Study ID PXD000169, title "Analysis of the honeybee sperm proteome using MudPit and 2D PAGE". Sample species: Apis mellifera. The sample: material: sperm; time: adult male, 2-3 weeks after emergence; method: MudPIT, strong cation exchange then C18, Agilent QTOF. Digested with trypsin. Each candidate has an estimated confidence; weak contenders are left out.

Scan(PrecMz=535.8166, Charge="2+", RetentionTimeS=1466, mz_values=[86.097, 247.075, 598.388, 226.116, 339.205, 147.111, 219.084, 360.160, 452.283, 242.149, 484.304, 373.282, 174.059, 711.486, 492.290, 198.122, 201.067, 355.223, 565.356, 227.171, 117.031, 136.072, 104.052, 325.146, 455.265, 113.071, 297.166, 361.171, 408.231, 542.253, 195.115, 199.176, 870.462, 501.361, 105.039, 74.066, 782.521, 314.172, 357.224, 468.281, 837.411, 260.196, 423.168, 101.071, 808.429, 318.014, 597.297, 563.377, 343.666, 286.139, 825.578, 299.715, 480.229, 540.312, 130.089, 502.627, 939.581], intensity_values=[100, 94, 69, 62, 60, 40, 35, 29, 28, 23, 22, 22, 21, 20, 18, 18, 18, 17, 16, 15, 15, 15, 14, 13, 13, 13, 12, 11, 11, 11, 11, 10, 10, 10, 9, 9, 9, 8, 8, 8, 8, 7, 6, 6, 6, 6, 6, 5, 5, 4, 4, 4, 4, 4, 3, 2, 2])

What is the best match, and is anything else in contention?
MDILPQLLK
Match confidence: confident

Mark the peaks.
y1 +K (147.111) | y2 +L (260.196) | y3 +L (373.282) | y5 +PQ (598.388) | y6 +L (711.486) | y8 +DI (939.581) | b2 +MD (247.075) | b3 +I (360.160) | y1-17 (130.089) | y4-17 (484.304) | a2 (219.084) | int(PQ-28) (198.122) | int(PQ) (226.116) | int(IL) (227.171) | int(QL) (242.149) | int(LPQ) (339.205) | int(ILPQ) (452.283) | imm(L/I) (86.097) | imm(Q) (101.071) | imm(M) (104.052)

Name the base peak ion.
The ion observed at m/z 86.097 is imm(L/I). It represents the immonium ion of leucine or isoleucine.

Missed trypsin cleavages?
There are none.